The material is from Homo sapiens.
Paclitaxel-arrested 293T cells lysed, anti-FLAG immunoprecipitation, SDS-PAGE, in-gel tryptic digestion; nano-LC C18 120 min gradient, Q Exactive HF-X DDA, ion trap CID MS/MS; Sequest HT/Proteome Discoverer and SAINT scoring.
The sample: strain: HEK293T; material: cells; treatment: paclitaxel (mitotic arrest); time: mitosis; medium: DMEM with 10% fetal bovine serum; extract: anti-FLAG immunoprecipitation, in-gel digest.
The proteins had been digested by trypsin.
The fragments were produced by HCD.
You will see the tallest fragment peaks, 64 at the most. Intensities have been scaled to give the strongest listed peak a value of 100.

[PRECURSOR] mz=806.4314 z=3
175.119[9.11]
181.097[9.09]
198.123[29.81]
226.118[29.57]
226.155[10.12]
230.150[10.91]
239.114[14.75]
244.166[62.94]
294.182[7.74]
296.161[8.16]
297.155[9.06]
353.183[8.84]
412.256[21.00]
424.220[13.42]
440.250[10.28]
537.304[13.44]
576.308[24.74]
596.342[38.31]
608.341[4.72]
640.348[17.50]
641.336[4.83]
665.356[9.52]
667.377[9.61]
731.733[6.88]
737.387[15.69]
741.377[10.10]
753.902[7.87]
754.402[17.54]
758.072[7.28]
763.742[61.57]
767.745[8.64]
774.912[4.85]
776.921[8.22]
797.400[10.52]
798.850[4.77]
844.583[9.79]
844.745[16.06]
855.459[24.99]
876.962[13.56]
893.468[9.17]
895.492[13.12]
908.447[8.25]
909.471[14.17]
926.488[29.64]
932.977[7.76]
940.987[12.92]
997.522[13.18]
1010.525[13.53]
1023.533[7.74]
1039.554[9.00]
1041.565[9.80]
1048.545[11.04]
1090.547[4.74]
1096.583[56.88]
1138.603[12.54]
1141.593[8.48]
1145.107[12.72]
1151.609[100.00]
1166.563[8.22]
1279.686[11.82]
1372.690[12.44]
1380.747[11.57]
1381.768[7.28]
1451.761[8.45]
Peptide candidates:
* [+57.0215]-APPTLQAETATKPQATSAPSPAPK (confidence 75%)
Peak annotations:
- 244.166: y(2)
- 412.256: y(4)
- 596.342: y(6)
- 667.377: y(7)
- 754.402: y(8)
- 855.459: y(9)
- 926.488: y(10)
- 1151.609: y(12)
- 576.308: y(12)^2
- 1279.686: y(13)
- 640.348: y(13)^2
- 1380.747: y(14)
- 1451.761: y(15)
- 776.921: y(16)^2
- 876.962: y(18)^2
- 940.987: y(19)^2
- 997.522: y(20)^2
- 1096.583: y(22)^2
- 1145.107: y(23)^2
- 763.742: y(23)^3
- 226.118: b(2)
- 424.220: b(4)
- 537.304: b(5)
- 665.356: b(6)
- 226.155: y(2)-H2O
- 737.387: y(8)-NH3
- 909.471: y(10)-NH3
- 1039.554: y(21)-NH3^2
- 198.123: a(2)
- 230.150: int(TK)
- 296.161: int(PPT)
- 297.155: int(PQA)
- 353.183: int(APSP)
- 440.250: int(PTLQ)
- 608.341: int(PPTLQA)